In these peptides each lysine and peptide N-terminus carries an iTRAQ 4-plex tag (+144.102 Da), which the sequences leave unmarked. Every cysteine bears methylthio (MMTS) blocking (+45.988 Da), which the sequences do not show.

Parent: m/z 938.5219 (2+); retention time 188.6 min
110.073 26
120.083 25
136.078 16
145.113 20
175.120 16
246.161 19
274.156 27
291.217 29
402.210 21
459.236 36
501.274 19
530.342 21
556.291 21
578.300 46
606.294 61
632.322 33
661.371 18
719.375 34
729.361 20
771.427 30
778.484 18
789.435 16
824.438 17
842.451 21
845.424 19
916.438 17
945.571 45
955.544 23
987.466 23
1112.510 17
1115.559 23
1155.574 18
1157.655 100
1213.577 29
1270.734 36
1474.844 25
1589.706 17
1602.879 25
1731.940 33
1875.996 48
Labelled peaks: 175.120 y1 +R, 945.571 y8, 1157.655 y10 +PD, 1270.734 y11 +L, 1474.844 y13 +GF, 274.156 b1 +E, 402.210 b2 +Q, 459.236 b3 +G, 606.294 b4 +F, 719.375 b5 +L, 1602.879 b13, 246.161 a1, 120.083 immonium F
Sequence: EQGFLPDALLNFLVR
P(correct): 99%
PTMs: only the fixed ones | Molecular formula: C85[13C]3H138N21[15N]O23 | Calculated mass: 1875.0376 Da | Error: -4.5 ppm | Backbone bonds with an ion: 8 of 14 | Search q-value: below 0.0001 | Protein's organism: Acidithiobacillus ferrooxidans | Precursor neutral mass: 1875.029 Da | Residues the ladder does not order: P6-D7, A8-L13

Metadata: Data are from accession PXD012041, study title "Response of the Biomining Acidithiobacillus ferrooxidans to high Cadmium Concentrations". The sample is from Acidithiobacillus ferrooxidans ATCC 53993. The sample: strain: ATCC 53993; material: cells; itraq mix: control (114), adapted to 100 mM CdSO4 (115), 60 min shock in 75 mM CdSO4 (116). Digestion of the proteins employed trypsin. The instrument was TripleTOF 5600.